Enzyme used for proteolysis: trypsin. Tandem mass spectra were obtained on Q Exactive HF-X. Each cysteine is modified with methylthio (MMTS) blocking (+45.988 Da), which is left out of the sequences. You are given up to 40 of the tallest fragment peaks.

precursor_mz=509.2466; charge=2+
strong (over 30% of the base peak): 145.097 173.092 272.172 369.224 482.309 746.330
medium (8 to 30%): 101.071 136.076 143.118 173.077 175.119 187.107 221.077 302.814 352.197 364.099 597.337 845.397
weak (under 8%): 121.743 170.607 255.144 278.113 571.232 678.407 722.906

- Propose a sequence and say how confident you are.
  TAVCDIPPR [0.99]

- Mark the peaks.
  175.12 [y1] | 272.17 [y2] | 369.22 [y3] | 482.31 [y4] | 597.34 [y5] | 845.40 [y7] | 173.09 [b2] | 255.14 [y2-17] | 352.20 [y3-17] | 145.10 [a2] | 364.10 [int(VCD)]

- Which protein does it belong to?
  Tubulin beta-4A chain (TUBB4A, P04350), residues 351 to 359 (not unique: other genes encoding it, 6).